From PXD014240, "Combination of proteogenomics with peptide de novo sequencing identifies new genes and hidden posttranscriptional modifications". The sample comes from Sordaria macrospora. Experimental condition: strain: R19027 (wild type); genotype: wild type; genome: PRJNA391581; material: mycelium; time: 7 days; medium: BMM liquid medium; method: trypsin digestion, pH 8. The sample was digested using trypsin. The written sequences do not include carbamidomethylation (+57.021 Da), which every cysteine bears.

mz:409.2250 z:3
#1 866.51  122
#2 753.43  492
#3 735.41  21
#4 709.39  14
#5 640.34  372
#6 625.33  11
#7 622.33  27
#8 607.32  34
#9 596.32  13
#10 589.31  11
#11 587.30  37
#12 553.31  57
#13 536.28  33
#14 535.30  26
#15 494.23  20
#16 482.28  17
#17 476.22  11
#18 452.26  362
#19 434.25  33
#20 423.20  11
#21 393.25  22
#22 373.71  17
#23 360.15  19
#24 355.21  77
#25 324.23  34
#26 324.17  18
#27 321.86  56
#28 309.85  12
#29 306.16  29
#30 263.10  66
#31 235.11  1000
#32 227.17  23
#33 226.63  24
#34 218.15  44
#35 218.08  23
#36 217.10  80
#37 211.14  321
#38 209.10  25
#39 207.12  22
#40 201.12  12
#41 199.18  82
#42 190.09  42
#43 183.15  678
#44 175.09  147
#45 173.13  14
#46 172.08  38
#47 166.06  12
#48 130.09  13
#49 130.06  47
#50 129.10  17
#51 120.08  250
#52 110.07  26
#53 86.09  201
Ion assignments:
* 218.15 = y(2) +AK
* 355.21 = y(3) +H
* 452.26 = y(4) +P
* 226.63 = y(4)^2
* 553.31 = y(5) +T
* 640.34 = y(6) +S
* 753.43 = y(7) +I
* 866.51 = y(8) +I
* 482.28 = y(9)^2 +P
* 321.86 = y(9)^3
* 263.10 = b(2) +DF
* 360.15 = b(3) +P
* 129.10 = y(1)-H2O
* 130.09 = y(1)-NH3
* 201.12 = y(2)-NH3
* 434.25 = y(4)-H2O
* 535.30 = y(5)-H2O
* 536.28 = y(5)-NH3
* 622.33 = y(6)-H2O
* 735.41 = y(7)-H2O
* 235.11 = a(2)
* 183.15 = internal-PI-CO
* 199.18 = internal-II-CO
* 209.10 = internal-HA
* 211.14 = internal-PI
* 227.17 = internal-II
* 306.16 = internal-PHA
* 324.23 = internal-PII
* 423.20 = internal-STPH
* 86.09 = immonium L/I
* 110.07 = immonium H
* 120.08 = immonium F
What it could be:
1) DFPIISTPHAK, firm, 99%
PTMs: none
Chemical formula: C57H88N14O16
Theoretical neutral mass: 1224.6503 Da
Error: +2.4 ppm
Intensity explained: 88%
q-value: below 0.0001
Protein: Metallo-beta-lactamase domain-containing protein (SMACR_08785, A0A8S8ZPD6)
Protein's organism: Sordaria macrospora